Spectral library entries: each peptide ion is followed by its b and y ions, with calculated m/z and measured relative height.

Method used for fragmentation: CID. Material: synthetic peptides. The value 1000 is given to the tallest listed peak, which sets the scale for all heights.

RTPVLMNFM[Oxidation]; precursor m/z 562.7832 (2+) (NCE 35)
166.053   160 <y_1>
227.642   10 <b_4++>
258.156   190 <b_2>
284.184   30 <b_5++>
313.122   780 <y_2>
349.705   10 <b_6++>
406.726   50 <b_7++>
427.165   690 <y_3>
454.277   700 <b_4>
480.260   160 <b_8++>
567.361   140 <b_5>
671.289   510 <y_5>
698.402   1000 <b_6>
812.445   540 <b_7>
867.410   320 <y_7>
959.513   560 <b_8>

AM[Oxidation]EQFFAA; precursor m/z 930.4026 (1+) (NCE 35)
348.122   20 <b_3>
476.181   60 <b_4>
583.287   30 <y_5>
623.249   210 <b_5>
712.330   50 <y_6>
770.318   620 <b_6>
841.355   1000 <b_7>

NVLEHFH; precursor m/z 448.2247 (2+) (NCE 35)
156.077   30 <y_1>
214.119   250 <b_2>
285.127   20 <y_4++>
303.145   50 <y_2>
327.203   130 <b_3>
341.669   60 <y_5++>
391.203   90 <y_6++>
440.204   510 <y_3>
569.247   210 <y_4>
593.304   30 <b_5>
682.331   1000 <y_5>
740.373   40 <b_6>

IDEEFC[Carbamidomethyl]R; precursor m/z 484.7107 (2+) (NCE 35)
175.119   100 <y_1>
229.118   410 <b_2>
335.150   120 <y_2>
358.161   120 <b_3>
370.655   40 <y_5++>
428.169   20 <y_6++>
482.218   10 <y_3>
611.261   280 <y_4>
634.272   30 <b_5>
740.303   1000 <y_5>
794.303   40 <b_6>
855.330   330 <y_6>

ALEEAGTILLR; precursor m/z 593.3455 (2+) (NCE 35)
175.119   40 <y_1>
185.128   70 <b_2>
288.203   240 <y_2>
314.171   80 <b_3>
372.242   20 <y_7++>
401.287   390 <y_3>
443.214   150 <b_4>
501.285   340 <y_9++>
514.251   660 <b_5>
557.827   60 <y_10++>
571.272   130 <b_6>
615.419   170 <y_5>
672.440   1000 <y_6>
743.477   310 <y_7>
785.404   170 <b_8>
872.520   300 <y_8>
898.488   220 <b_9>
1001.563   240 <y_9>
1011.572   130 <b_10>

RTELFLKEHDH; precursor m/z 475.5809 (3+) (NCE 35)
156.077   369 <y_1>
250.645   62 <b_4++>
258.156   31 <b_2>
269.106   31 <y_4++>
271.104   92 <y_2>
324.179   77 <b_5++>
333.154   108 <y_5++>
380.721   62 <b_6++>
387.199   185 <b_3>
389.696   154 <y_6++>
408.163   123 <y_3>
444.769   400 <b_7++>
463.230   646 <y_7++>
500.283   246 <b_4>
509.290   138 <b_8++>
519.772   246 <y_8++>
537.205   215 <y_4>
577.819   431 <b_9++>
584.293   123 <y_9++>
634.817   1000 <y_10++>
647.351   446 <b_5>
665.300   200 <y_5>
760.435   338 <b_6>
778.384   77 <y_6>
888.530   46 <b_7>
1017.573   15 <b_8>

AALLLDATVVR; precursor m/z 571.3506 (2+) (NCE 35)
175.119   50 <y_1>
256.166   260 <b_3>
274.187   240 <y_2>
369.250   460 <b_4>
373.256   270 <y_3>
387.229   20 <y_7++>
443.771   50 <y_8++>
474.303   270 <y_4>
482.334   590 <b_5>
500.314   380 <y_9++>
535.832   70 <y_10++>
545.341   260 <y_5>
597.361   110 <b_6>
660.367   940 <y_6>
668.398   180 <b_7>
769.445   200 <b_8>
773.452   1000 <y_7>
868.514   120 <b_9>
886.536   280 <y_8>
967.582   140 <b_10>
999.620   40 <y_9>